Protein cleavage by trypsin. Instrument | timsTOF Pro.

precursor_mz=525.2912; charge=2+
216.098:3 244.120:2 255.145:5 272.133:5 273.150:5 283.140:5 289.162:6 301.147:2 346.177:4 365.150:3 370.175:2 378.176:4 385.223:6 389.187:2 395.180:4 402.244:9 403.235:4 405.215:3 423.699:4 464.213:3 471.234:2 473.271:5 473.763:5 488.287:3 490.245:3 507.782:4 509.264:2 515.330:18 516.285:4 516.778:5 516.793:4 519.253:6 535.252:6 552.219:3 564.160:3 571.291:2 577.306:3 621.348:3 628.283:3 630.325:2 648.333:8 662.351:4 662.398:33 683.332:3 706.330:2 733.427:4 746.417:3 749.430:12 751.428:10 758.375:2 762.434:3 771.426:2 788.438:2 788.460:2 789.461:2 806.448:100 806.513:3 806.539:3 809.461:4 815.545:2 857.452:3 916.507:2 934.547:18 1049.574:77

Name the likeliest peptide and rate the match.
1. DKGSFLIGGR | high, 99%

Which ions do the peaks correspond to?
y3-NH3 272.133
b3-H2O 283.140
y3 289.162
b3 301.147
b4-H2O 370.175
y4-NH3 385.223
y4 402.244
GSFL internal 405.215
y5 515.330
p-H2O++ 516.285
p-NH3++ 516.778
b5 535.252
b6-H2O 630.325
b6 648.333
y6 662.398
y7 749.430
y8-H2O 788.438
y8 806.448
b9-H2O 857.452
y9 934.547
p 1049.574

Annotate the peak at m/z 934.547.
The peak at m/z 934.547 comes from y9, that is, the last 9 residues (KGSFLIGGR), charge 1+.

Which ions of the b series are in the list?
b3, b5 and b6.